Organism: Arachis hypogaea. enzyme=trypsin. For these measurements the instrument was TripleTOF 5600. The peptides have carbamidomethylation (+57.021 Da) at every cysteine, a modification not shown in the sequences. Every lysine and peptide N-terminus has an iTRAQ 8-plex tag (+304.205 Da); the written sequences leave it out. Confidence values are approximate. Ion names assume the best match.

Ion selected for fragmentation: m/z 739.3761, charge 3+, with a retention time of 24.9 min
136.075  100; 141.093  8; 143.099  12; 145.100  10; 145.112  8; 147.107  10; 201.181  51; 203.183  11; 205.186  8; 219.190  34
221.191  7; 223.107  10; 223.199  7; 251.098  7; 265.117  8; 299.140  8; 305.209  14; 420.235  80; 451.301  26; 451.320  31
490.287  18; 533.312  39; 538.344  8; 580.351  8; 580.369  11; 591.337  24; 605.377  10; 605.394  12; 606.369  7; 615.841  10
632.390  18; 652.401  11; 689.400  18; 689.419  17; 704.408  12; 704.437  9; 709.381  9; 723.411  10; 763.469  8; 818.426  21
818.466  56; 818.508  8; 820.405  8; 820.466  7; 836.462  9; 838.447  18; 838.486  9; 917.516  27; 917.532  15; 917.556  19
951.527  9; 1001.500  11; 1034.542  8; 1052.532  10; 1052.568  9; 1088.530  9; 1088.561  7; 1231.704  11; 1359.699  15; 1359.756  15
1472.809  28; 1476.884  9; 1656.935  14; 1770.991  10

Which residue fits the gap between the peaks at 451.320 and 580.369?
The distance between the peaks is 129.049, which fits the residue mass of glutamate (E), 129.043.

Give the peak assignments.
| m/z | ion |
|---|---|
| 451.320 | y1 +K |
| 580.369 | y2 +E |
| 838.447 | y4 +EE |
| 1001.500 | y5 +Y |
| 420.235 | b1 +D |
| 632.390 | b3 +IV |
| 689.419 | b4 +G |
| 951.527 | b6 +FN[Deamidated] |
| 1052.568 | b7 +T |
| 818.466 | b5-H2O |
| 1034.542 | b7-H2O |
| 136.075 | imm(Y) |

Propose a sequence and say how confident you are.
1. DIVGFN[Deamidated]TYYEEEK | 95%

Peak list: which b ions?
b1, b3, b4, b6 and b7.